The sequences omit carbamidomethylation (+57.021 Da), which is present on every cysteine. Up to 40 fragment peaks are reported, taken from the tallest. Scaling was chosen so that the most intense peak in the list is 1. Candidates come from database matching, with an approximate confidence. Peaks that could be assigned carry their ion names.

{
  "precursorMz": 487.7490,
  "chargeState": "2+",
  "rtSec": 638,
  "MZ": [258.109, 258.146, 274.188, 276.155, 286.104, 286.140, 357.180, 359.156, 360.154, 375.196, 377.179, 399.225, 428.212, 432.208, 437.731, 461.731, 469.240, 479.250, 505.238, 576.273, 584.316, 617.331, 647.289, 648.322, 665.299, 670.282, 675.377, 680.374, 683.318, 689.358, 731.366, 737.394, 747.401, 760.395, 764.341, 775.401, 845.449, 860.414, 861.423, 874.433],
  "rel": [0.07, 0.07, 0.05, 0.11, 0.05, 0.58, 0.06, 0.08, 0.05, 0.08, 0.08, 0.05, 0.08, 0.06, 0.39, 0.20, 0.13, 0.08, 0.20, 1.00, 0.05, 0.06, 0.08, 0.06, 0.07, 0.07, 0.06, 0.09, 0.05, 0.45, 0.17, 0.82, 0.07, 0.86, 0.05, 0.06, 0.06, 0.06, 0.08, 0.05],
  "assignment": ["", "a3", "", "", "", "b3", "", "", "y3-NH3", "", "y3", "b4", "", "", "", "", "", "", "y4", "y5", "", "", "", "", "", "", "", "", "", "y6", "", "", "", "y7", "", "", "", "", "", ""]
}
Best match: DVAIAQSDR
Match confidence: very strong, 99%
Runners-up: none close
Modifications: none | Chemical formula: C39H67N13O16 | Theoretical neutral mass: 973.4829 Da | Mass error: +0.6 ppm

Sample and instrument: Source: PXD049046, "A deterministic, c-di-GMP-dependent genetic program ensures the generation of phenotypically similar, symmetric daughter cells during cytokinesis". Biological source: Myxococcus xanthus. The sample: material: cells; treatment: biotin 100 µM and cephalexin 35 µg/ml; time: 4 h; medium: 1% CTT liquid medium; extract: streptavidin enrichment of biotinylated proteins, on-bead tryptic digest. Proteins were cut into peptides with trypsin. Instrument: Orbitrap Exploris 480; fragmentation: HCD.